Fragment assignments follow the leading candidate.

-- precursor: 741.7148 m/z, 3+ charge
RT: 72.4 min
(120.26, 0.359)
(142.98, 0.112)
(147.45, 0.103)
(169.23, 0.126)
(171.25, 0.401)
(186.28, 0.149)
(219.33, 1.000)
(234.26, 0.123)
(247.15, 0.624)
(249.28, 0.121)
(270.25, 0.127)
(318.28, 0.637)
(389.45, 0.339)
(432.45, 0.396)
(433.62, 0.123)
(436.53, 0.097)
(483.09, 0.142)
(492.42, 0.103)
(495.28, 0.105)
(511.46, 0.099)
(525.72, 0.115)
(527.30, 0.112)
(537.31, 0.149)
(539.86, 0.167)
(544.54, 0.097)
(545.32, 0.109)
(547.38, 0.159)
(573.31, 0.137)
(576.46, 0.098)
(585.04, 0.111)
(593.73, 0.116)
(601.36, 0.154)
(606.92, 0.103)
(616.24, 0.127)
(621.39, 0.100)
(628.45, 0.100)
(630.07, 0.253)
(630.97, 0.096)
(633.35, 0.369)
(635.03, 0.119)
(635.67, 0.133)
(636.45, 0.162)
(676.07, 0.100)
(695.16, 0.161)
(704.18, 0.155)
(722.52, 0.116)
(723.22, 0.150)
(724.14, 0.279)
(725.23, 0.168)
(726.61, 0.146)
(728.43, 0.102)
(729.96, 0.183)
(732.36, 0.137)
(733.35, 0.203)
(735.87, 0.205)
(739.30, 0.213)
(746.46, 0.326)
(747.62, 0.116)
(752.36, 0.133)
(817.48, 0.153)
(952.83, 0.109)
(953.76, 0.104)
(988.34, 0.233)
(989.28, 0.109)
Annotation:
y2	234.26
y4	432.45
y6	633.35
y7	746.46
y8	817.48
y13++	722.52
b2	247.15
b3	318.28
b10++	573.31
b11++	630.07
y7-H2O	728.43
b13-H2O++	729.96
immonium F	120.26
y4 M+1	433.62
y7 M+1	747.62
What it could be:
1) DMAAFNERPIIFALSNPTSK selected as M+1 [90%]
Modified residues: none | Monoisotopic mass: 2221.1201 Da | Share of listed intensity explained: 34% | Protein's organism: Mus musculus | Observed mass: 2222.123 Da (M+1 peak)

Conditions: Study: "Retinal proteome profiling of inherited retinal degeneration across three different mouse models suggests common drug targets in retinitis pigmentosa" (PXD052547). The analysed material came from Mus musculus. Sample conditions: material: retina; genotype: RhoP23H/WT heterozygous; health: retinitis pigmentosa model (autosomal dominant). Proteolysis: trypsin. How were the spectra acquired? On Orbitrap Fusion Lumos, using HCD. Low-resolution MS/MS; allow 0.5 m/z on fragment masses.